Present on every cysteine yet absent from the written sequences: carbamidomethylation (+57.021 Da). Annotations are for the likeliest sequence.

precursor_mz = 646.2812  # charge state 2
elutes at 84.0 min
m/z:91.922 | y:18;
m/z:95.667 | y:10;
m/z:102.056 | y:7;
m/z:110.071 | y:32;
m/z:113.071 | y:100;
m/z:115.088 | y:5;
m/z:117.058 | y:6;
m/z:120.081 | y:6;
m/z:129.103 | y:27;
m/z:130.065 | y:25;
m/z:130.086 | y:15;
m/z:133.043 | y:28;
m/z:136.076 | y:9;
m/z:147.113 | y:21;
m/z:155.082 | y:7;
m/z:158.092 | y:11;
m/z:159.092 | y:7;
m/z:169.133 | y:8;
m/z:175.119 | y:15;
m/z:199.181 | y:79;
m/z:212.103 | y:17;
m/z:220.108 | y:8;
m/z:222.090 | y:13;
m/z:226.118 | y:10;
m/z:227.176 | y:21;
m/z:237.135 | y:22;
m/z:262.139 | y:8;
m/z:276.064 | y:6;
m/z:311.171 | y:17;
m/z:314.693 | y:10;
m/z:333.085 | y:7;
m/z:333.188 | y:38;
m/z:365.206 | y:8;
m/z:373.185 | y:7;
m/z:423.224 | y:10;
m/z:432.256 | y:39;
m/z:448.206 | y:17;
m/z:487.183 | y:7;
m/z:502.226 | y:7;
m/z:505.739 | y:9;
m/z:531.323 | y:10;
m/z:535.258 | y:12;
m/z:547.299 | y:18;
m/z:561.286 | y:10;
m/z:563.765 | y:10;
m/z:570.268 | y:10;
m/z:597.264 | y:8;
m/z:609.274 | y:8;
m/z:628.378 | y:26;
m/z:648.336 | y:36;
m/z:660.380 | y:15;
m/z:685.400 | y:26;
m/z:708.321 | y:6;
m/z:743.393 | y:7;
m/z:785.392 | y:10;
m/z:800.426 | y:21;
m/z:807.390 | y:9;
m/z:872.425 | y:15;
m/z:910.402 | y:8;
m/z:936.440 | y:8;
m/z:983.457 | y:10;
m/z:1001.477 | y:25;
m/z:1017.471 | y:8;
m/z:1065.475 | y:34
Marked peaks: 175.12 -> y1, 333.19 -> y3, 432.26 -> y4, 531.32 -> y5, 628.38 -> y6, 314.69 -> y6++, 685.40 -> y7, 276.06 -> b2, 333.09 -> b3, 158.09 -> y1-NH3, 133.04 -> a1
Top candidate: CDGCNGPVVGTR - 0.99
Mods: only the fixed ones; Calculated mass: 1290.5445 Da; Explained intensity: 20%; Bonds covered: 8 of 11; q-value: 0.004; Protein match: Sequestosome-1 (SQSTM1, Q13501); Residues: 128-139; Protein's organism: Homo sapiens; Observed mass: 1290.548 Da; Termini: one end was not made by the enzyme; Residues the ladder does not order: C1-D2, C4-N5, G10-T11

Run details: The sample was taken from Homo sapiens. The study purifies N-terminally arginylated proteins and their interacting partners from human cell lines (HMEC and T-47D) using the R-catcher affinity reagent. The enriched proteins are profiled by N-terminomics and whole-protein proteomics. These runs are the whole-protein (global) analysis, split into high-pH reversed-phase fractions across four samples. The sample: material: cell line lysate, R-catcher-enriched proteins; treatment: R-catcher pull-down (N-terminal arginylation binder); extract: whole-protein tryptic digest, high-pH RPLC fractionated; fraction: high-pH fraction 10. Digestion: trypsin. Instrument = Q Exactive; fragmentation = HCD.